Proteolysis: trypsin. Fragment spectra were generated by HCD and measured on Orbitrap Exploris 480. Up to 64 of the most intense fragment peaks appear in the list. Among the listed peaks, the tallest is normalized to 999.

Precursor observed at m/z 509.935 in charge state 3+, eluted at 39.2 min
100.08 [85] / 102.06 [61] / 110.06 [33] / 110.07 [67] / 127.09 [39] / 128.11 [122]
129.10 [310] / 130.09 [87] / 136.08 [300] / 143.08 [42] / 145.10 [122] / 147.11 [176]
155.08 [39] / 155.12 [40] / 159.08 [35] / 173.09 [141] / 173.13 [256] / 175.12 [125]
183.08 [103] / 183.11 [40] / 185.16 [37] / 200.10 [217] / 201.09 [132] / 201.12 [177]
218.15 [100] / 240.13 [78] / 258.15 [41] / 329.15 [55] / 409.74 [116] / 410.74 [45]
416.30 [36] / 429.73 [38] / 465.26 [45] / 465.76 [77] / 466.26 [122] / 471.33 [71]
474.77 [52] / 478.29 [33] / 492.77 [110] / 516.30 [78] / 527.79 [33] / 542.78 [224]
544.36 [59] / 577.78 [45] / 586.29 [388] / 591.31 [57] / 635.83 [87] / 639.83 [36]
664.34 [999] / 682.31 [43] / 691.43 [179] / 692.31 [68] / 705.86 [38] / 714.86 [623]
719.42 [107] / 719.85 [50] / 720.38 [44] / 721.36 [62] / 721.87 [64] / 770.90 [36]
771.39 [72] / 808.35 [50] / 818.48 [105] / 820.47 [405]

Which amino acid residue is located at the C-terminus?
R, arginine.

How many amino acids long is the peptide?
Peptide length = 14 residues.

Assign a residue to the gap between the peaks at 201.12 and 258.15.
The residue matching the gap of 57.03 is glycine (G), residue mass 57.02.

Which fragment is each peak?
102.06 [E immonium], 159.08 [int(TG)], 173.13 [a2], 175.12 [y1], 183.11 [b2-H2O], 201.12 [b2], 240.13 [b3-H2O], 258.15 [b3], 429.73 [y7++], 516.30 [y4], 542.78 [y9++], 577.78 [y10-NH3++], 586.29 [y10++], 635.83 [y11++], 664.34 [y12++], 705.86 [y13-H2O++], 714.86 [y13++]

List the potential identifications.
  VTGVSPEQVDNARR	99%
Probable second peptide in the scan: AQEFQLKR (2+, m/z 510.29): 200.10 [b2], 329.15 [b3], 416.30 [y3], 544.36 [y4], 691.43 [y5], 820.47 [y6]